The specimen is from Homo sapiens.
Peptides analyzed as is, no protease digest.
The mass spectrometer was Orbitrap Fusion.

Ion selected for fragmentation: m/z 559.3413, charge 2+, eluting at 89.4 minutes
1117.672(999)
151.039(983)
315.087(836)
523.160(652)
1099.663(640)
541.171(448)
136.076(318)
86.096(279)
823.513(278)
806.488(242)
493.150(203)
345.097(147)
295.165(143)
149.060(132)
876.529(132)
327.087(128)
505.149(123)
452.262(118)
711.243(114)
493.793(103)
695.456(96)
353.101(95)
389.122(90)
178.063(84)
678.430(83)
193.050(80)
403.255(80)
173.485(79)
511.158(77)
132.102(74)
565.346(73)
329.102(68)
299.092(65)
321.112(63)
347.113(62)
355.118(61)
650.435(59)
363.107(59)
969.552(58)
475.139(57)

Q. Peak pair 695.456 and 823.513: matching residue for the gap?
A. A residue mass of 128.059, that of glutamine (Q), matches the observed gap of 128.057.

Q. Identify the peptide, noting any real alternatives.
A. QLARILQYL
Assignment confidence: 99%

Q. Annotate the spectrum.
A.
| m/z | ion |
|---|---|
| 86.096 | imm L/I |
| 132.102 | y1 |
| 136.076 | imm Y |
| 295.165 | y2 |
| 452.262 | b4-NH3 |
| 493.793 | b8^2 |
| 565.346 | b5-NH3 |
| 678.430 | b6-NH3 |
| 695.456 | b6 |
| 806.488 | b7-NH3 |
| 823.513 | b7 |
| 876.529 | y7 |
| 969.552 | b8-NH3 |
| 1117.672 | parent |

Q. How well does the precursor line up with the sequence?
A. Taking 559.3400 as the calculated m/z, the error equals +2.3 ppm.

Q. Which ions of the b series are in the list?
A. b6, b7 and b8.

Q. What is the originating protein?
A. 28S rRNA (uridine-N(3))-methyltransferase (SPOUT1, Q5T280), residues 141 to 149.

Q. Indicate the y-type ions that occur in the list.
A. y1, y2 and y7.